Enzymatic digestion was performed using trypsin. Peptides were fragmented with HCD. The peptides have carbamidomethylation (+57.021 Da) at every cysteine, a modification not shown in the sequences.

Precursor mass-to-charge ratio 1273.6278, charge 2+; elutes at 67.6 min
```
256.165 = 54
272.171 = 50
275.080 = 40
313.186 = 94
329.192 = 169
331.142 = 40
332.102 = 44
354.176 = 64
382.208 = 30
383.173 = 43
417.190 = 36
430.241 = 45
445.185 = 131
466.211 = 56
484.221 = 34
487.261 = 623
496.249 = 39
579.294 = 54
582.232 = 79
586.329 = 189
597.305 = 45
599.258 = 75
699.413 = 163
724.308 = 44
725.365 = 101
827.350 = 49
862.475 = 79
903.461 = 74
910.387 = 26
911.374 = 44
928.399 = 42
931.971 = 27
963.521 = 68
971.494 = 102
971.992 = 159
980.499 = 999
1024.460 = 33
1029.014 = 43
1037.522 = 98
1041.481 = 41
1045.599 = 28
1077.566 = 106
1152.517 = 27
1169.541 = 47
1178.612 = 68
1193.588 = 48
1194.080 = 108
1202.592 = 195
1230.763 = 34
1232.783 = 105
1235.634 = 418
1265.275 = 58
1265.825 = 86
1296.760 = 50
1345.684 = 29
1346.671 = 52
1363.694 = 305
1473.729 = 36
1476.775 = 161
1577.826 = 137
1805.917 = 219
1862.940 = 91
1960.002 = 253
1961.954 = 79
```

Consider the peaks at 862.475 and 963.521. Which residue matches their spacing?
Peak-to-peak difference 101.046; matches threonine (T), residue mass 101.048.

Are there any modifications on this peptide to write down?
Yes; carbamylation on the N-terminus.

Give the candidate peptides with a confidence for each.
[+43.0058]-VLGCNPGPMTLQGTNTYLVGTGPR
Conf.: very high, 99%
Competing matches: n/a

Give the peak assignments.
b2	256.165
y2	272.171
int(CN)	275.080
b3	313.186
y3	329.192
int(LGC)	331.142
int(GCN)	332.102
int(PGPM)	383.173
y4	430.241
int(LGCN)	445.185
int(PGPMT)	484.221
y5	487.261
y6	586.329
int(PGPMTL)	597.305
y7	699.413
b7-NH3	724.308
y8	862.475
y17²⁺	903.461
y18²⁺	931.971
y9	963.521
y19-H2O²⁺	971.494
y19-NH3²⁺	971.992
y19²⁺	980.499
y20-NH3²⁺	1029.014
y20²⁺	1037.522
y10	1077.566
y11	1178.612
y23-H2O²⁺	1193.588
y23-NH3²⁺	1194.080
y23²⁺	1202.592
y12	1235.634
y13-H2O	1345.684
y13-NH3	1346.671
y13	1363.694
y14	1476.775
y15	1577.826
y17	1805.917
y18	1862.940
y19	1960.002